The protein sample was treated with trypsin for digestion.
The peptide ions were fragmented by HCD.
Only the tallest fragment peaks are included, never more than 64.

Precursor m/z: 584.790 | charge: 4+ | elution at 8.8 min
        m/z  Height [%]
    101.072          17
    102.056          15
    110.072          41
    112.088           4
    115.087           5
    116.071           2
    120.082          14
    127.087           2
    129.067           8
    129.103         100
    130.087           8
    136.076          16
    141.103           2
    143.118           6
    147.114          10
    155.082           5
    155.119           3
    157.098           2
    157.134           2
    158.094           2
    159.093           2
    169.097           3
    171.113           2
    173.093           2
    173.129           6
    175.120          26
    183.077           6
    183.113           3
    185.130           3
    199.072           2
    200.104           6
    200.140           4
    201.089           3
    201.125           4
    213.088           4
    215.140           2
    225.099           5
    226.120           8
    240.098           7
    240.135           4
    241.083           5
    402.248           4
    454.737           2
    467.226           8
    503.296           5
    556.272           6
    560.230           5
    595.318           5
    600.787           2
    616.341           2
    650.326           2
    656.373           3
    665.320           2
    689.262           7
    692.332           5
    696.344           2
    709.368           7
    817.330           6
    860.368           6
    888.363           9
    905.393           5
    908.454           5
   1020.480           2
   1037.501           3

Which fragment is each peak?
ion	m/z
Q immonium	101.07
E immonium	102.06
R-NH3 immonium	112.09
Y immonium	136.08
y1-NH3	158.09
y1	175.12
y7++	454.74
y3	467.23
b9-H2O++	556.27
b4	560.23
y4	595.32
b10++	600.79
b11++	650.33
b5	689.26
y5-NH3	692.33
y5	709.37
b6	817.33
a7	860.37
b7	888.36
y7	908.45
y8-NH3	1020.48
y8	1037.50

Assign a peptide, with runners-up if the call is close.
RDC[Carbamidomethyl]QEQAKIAVEAQNKYER
Estimated confidence: 0.99

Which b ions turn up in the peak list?
b4, b5, b6, b7, b10 and b11.

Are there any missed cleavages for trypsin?
n = 3; after R1, K8 and K16.

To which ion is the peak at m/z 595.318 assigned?
m/z: 595.318 | Ion: y4 | Description: the last 4 residues (KYER), charge 1+

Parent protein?
Nucleoprotein TPR (TPR, P12270), residues 1066 to 1084.